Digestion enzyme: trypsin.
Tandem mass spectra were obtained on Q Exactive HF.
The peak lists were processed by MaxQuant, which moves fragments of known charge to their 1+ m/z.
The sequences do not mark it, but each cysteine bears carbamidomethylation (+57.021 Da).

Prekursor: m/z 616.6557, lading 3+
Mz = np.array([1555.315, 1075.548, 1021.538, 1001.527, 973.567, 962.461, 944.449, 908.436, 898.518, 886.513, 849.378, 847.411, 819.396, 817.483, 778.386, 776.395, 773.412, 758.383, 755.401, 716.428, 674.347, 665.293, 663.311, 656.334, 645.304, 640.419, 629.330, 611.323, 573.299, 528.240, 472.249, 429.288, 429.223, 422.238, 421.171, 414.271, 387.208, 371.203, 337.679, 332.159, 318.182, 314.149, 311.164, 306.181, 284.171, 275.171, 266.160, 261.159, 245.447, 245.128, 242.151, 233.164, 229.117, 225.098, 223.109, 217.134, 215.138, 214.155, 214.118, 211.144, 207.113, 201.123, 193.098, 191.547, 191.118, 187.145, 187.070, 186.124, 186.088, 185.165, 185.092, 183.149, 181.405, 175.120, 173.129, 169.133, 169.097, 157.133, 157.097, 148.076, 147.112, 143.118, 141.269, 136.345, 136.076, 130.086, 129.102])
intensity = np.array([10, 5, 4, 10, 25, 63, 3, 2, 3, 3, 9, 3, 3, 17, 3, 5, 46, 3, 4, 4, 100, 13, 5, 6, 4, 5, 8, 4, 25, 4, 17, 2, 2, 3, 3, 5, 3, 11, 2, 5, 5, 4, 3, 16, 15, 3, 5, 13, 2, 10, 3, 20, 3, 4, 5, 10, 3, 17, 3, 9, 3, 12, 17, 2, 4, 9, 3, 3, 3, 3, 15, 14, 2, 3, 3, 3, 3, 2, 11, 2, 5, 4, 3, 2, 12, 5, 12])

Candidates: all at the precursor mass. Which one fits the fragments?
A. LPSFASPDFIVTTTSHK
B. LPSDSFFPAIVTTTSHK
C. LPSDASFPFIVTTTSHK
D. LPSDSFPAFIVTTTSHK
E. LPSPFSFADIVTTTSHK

E; LPSPFSFADIVTTTSHK. Matched b and y ion counts: 14 for A, 14 for B, 14 for C, 14 for D and 17 for E.

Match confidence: 99%
Assignments: y1 +K (147.112), y2 +H (284.171), y3 +S (371.203), y4 +T (472.249), y5 +T (573.299), y6 +T (674.347), y6²⁺ (337.679), y7 +V (773.412), y7²⁺ (387.208), y8 +I (886.513), y9 +D (1001.527), y15²⁺ (819.396), b2 +LP (211.144), b6 (629.330), b7 +F (776.395), b9 +AD (962.461), b10 +I (1075.548), y1-H2O (129.102), y1-NH3 (130.086), y2-H2O (266.160), y6-H2O (656.334), y7-H2O (755.401), b6-H2O (611.323), b7-H2O (758.383), b9-H2O (944.449), a2 (183.149), int. PS-CO (157.097), int. VT-CO (173.129), int. PS (185.092), int. AD (187.070), int. VT (201.123), int. PF-CO (217.134), int. SH (225.098), int. DI (229.117), int. PF (245.128), int. SPF-H2O (314.149), int. SPF (332.159), int. SFAD (421.171), int. PSPFSF (663.311), int. PFSFAD (665.293)